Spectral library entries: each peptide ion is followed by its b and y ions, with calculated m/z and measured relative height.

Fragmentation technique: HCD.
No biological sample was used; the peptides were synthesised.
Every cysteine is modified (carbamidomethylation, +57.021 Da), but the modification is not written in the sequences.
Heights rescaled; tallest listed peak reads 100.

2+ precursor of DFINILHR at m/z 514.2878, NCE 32
175.119|17 y1
263.103|51 b2
312.178|15 y2
326.698|4 y5^2+
376.187|11 b3
383.240|14 y6^2+
425.262|43 y3
456.774|6 y7^2+
490.230|11 b4
538.346|27 y4
603.314|5 b5
652.389|100 y5
765.473|50 y6

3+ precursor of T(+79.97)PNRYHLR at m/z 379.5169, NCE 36
175.119|100 y1
213.135|14 y3^2+
288.203|58 y2
294.666|3 y4^2+
372.717|19 y5^2+
425.262|36 y3
429.738|85 y6^2+
478.265|100 y7^2+
588.325|37 y4

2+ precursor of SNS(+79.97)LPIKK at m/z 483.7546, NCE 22
147.113|26 y1
202.082|41 b2
275.208|16 y2
369.081|12 b3
383.217|6 y6^2+
388.292|3 y3
440.239|9 y7^2+
482.165|5 b4
485.345|100 y4
598.429|24 y5
692.302|5 b6
765.427|32 y6
820.396|4 b7

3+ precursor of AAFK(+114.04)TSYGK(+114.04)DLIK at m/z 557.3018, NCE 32
143.081|52 b2
147.113|46 y1
187.144|4 y3^2+
260.197|19 y2
290.150|7 b3
365.727|10 y5^2+
373.281|15 y3
394.237|7 y6^2+
475.769|13 y7^2+
488.308|26 y4
519.285|4 y8^2+
532.288|11 b4
569.809|6 y9^2+
649.312|4 b10^2+
690.878|41 y10^2+
720.367|6 b6
730.446|27 y5
764.412|49 y11^2+
787.467|100 y6
799.930|12 y12^2+
950.531|47 y7
1037.563|58 y8
1138.610|90 y9

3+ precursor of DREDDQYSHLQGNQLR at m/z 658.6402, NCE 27
175.119|14 y1
272.135|3 b2
288.203|2 y2
380.149|3 b6^2+
401.178|3 b3
414.738|4 y7^2+
461.680|2 b7^2+
483.267|34 y8^2+
505.197|6 b8^2+
516.205|14 b4
526.783|20 y9^2+
530.305|5 y4
573.726|82 b9^2+
587.326|56 y5
608.315|5 y10^2+
630.268|53 b10^2+
631.232|50 b5
672.344|26 y11^2+
694.297|34 b11^2+
715.385|100 y6
722.808|6 b12^2+
729.858|16 y12^2+
759.290|18 b6
779.829|5 b13^2+
787.371|4 y13^2+
828.469|63 y7
843.859|11 b14^2+
851.893|6 y14^2+
900.401|8 b15^2+
922.354|14 b7
965.528|11 y8
1009.386|38 b8
1052.560|8 y9
1146.445|7 b9
1259.529|3 b10

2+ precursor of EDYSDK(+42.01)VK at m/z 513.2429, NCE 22
147.113|46 y1
245.077|24 b2
246.181|24 y2
309.676|2 y5^2+
391.208|59 y6^2+
408.140|4 b3
416.287|27 y3
448.722|3 y7^2+
531.314|57 y4
610.199|2 b5
618.346|100 y5
781.409|34 y6
879.373|1 b7
896.436|4 y7

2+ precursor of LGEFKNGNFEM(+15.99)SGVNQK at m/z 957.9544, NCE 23
147.113|6 y1
171.113|6 b2
300.155|33 b3
389.214|67 y3
447.224|39 b4
545.304|22 y5
575.319|39 b5
632.336|33 y6
689.362|39 b6
734.846|50 y13^2+
746.383|17 b7
779.372|50 y7
808.380|89 y14^2+
860.426|22 b8
872.902|28 y15^2+
884.902|22 b16^2+
901.412|39 y16^2+
908.414|44 y8
1055.483|22 y9
1136.537|22 b10
1226.547|50 y11
1283.573|22 b11
1340.590|100 y12
1526.694|33 b14
1640.737|22 b15